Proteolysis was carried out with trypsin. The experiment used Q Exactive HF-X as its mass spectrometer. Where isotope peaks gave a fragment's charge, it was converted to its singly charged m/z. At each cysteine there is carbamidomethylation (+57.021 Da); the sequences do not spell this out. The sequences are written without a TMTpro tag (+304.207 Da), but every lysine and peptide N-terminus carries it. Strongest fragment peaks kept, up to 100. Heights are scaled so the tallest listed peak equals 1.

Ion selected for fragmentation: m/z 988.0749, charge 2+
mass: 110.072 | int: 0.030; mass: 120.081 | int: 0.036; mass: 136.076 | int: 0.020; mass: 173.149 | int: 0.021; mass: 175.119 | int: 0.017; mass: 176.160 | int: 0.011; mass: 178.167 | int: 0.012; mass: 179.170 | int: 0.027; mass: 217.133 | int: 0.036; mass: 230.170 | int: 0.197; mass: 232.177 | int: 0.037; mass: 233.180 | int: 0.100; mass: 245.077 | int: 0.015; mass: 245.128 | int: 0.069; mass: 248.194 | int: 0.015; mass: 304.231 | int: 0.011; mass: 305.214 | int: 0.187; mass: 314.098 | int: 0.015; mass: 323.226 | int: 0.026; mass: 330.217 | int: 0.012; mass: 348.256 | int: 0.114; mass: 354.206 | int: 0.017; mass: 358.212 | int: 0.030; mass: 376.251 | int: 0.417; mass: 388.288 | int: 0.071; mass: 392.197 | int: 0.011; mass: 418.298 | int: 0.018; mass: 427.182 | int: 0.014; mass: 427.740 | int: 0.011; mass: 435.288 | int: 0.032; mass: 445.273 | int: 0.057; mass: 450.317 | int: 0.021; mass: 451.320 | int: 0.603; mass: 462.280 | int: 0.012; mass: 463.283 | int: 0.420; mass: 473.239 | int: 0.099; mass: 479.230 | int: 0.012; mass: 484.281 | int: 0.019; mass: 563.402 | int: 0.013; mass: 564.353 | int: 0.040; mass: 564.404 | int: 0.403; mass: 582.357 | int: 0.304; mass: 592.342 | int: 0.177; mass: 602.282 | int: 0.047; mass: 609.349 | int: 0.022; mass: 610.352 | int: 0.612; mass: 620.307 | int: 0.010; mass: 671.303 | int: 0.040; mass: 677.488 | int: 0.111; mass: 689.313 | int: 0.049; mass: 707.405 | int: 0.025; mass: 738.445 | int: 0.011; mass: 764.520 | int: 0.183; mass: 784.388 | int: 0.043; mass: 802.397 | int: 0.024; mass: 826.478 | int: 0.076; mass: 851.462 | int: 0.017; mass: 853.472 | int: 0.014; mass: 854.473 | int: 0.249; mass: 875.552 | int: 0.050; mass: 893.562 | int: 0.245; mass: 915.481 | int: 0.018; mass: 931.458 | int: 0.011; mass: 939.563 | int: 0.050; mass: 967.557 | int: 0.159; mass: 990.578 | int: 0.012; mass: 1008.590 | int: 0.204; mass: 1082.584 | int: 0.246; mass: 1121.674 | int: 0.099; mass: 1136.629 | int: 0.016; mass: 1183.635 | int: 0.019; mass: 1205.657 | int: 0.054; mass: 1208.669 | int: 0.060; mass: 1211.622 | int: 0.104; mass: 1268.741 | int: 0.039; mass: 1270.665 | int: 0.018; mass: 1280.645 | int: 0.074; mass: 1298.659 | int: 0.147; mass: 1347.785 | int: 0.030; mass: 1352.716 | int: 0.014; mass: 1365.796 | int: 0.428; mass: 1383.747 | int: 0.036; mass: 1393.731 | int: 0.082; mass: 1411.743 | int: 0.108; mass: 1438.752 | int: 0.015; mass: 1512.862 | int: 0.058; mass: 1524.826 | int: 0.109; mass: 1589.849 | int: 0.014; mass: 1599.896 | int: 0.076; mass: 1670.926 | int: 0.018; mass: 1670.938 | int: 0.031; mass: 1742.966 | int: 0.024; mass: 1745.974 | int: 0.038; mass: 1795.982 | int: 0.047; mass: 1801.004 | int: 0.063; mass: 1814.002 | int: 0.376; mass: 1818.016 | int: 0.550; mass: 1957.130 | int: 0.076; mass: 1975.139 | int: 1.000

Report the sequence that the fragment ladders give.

Precursor (2+) at m/z 988.0749: neutral mass 1974.135 Da.

Reading the y ions from the C-terminus, with water plus a proton (19.018) as the start:
y1 451.320: +432.302 = K(+304.21)
y2 564.404: +113.084 = L/I
y3 677.488: +113.084 = L/I
y4 764.520: +87.032 = S
y5 893.562: +129.042 = E
y6 1008.590: +115.028 = D
y7 1121.674: +113.084 = L/I
y8 1268.741: +147.067 = F
y9 1365.796: +97.055 = P
y10 1512.862: +147.066 = F
y11 1599.896: +87.034 = S
Between the last y ion and the whole peptide (MH+): 375.25 = A with the terminal +304.21

b series, read from the N-terminus, starting from a proton (1.007):
b1 376.251: +375.244 = A with the terminal +304.21
b2 463.283: +87.032 = S
b3 610.352: +147.069 = F
b4 707.405: +97.053 = P
b5 854.473: +147.068 = F
b6 967.557: +113.084 = L/I
b7 1082.584: +115.027 = D
b8 1211.622: +129.038 = E
b9 1298.659: +87.037 = S
b10 1411.743: +113.084 = L/I
b11 1524.826: +113.083 = L/I
Gap between the last b ion and the whole peptide (MH+, less water): 432.31 = K(+304.21)

Peptide matched to the spectrum: ASFPFIDESILK, computed mass 1974.132 Da. The masses do not tell L from I, so that choice is not read from the ladders.

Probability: 0.99
Assigned peaks: imm F 120.081 | internal FP-CO 217.133 | internal DE 245.077 | internal FP 245.128 | cleaved tag 305.214 | a1+ 348.256 | internal PFI 358.212 | b1+ 376.251 | internal FPF 392.197 | a2+ 435.288 | b2-H2O+ 445.273 | y1+ 451.320 | b2+ 463.283 | internal PFID 473.239 | internal SFPF 479.230 | y2+ 564.404 | a3+ 582.357 | b3-H2O+ 592.342 | internal PFIDE 602.282 | b3+ 610.352 | y3+ 677.488 | internal PFIDES 689.313 | b4+ 707.405 | y4+ 764.520 | a5+ 826.478 | b5+ 854.473 | y5-H2O+ 875.552 | y5+ 893.562 | a6+ 939.563 | b6+ 967.557 | y6-H2O+ 990.578 | y6+ 1008.590 | b7+ 1082.584 | y7+ 1121.674 | a8+ 1183.635 | b8+ 1211.622 | y8+ 1268.741 | a9+ 1270.665 | b9-H2O+ 1280.645 | b9+ 1298.659 | y9-H2O+ 1347.785 | y9+ 1365.796 | a10+ 1383.747 | b10-H2O+ 1393.731 | b10+ 1411.743 | y10+ 1512.862 | b11+ 1524.826 | y11+ 1599.896 | precursor+ 1975.139